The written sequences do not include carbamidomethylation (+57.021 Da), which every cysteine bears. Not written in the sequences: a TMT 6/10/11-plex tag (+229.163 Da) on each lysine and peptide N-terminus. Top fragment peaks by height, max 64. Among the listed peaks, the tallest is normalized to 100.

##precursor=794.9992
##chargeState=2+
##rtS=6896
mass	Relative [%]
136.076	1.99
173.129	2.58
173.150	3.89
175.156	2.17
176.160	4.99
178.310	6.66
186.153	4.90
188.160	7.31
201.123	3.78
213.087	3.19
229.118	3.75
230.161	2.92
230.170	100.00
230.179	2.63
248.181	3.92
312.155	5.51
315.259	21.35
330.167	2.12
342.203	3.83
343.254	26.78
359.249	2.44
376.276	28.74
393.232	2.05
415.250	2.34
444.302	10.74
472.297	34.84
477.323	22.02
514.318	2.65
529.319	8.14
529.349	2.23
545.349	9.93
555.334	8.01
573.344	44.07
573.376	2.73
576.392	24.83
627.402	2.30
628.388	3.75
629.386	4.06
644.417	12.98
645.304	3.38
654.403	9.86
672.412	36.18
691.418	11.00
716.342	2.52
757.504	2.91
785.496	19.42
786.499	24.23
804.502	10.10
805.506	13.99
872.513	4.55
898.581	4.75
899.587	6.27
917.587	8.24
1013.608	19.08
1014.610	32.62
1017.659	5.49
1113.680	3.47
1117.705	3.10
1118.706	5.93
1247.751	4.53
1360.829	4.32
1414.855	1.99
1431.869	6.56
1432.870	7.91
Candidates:
* LETVILDVTK [very strong]
Monoisotopic mass: 1587.9853 Da; Explained intensity: 71%; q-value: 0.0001; Residues whose order the peaks leave open: none
Annotated peaks:
376.276: y1
477.323: y2
576.392: y3
691.418: y4
804.502: y5
917.587: y6
1117.705: y8
343.254: b1
472.297: b2
573.344: b3
672.412: b4
785.496: b5
898.581: b6
1013.608: b7
359.249: y1-NH3
555.334: b3-H2O
654.403: b4-H2O
315.259: a1
444.302: a2
545.349: a3
644.417: a4
757.504: a5
173.129: int. TV-CO
201.123: int. TV
229.118: int. LD
312.155: int. ETV-H2O
330.167: int. ETV
342.203: int. ILD
230.170: intact tag

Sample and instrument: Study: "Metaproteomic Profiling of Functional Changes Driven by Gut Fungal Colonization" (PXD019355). The material is from Mus musculus. The sample: material: jejunal tissue. Digested with trypsin. Tandem mass spectra were obtained on Orbitrap Fusion Lumos by means of HCD fragmentation.